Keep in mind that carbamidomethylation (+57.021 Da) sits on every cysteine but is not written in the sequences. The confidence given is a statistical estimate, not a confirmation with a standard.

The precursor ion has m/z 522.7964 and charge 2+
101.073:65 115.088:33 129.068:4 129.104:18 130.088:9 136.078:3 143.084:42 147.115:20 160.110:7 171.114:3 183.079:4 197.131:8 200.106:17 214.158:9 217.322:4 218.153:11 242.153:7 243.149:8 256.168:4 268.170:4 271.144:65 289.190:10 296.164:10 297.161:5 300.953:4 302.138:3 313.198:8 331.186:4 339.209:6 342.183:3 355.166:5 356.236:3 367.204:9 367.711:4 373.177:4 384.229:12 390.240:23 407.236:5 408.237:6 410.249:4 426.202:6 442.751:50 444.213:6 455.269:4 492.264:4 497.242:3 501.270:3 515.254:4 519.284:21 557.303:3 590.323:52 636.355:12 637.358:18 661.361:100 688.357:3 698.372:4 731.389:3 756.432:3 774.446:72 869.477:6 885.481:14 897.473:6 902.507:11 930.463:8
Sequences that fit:
1. AAQLAAETAAK (0.99)
PTMs: none | Elemental formula: C44H77N13O16 | Calculated mass: 1043.5611 Da | Error: +16.4 ppm | Intensity explained: 80% | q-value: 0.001 | Organism: Carnobacterium maltaromaticum | Termini: one end was not made by the enzyme | Order not shown by the fragments: none
What each peak is: 101.073 imm(Q), 115.088 a2, 129.104 y1-H2O, 130.088 y1-NH3, 143.084 b2, 147.115 y1, 200.106 internal AQ, 214.158 internal QL-CO, 218.153 y2, 242.153 internal QL, 243.149 a3, 256.168 internal LAA, 271.144 b3, 289.190 y3, 302.138 internal AET, 331.186 y7²⁺, 356.236 a4, 367.204 b4-NH3, 373.177 internal AAET, 384.229 b4, 390.240 y4, 442.751 y9-H2O²⁺, 455.269 b5, 501.270 y5-H2O, 519.284 y5, 590.323 y6, 661.361 y7, 756.432 y8-H2O, 774.446 y8, 885.481 y9-NH3, 902.507 y9

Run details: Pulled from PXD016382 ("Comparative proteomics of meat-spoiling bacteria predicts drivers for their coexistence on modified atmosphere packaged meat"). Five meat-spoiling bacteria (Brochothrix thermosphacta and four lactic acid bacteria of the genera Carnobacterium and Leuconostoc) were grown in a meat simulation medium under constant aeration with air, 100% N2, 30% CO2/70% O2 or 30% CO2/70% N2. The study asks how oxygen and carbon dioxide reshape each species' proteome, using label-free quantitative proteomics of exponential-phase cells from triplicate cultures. The sample: material: bacterial cells; medium: meat simulation medium; time: exponential growth phase. For digestion, trypsin was used. Measured on Q Exactive HF-X (HCD).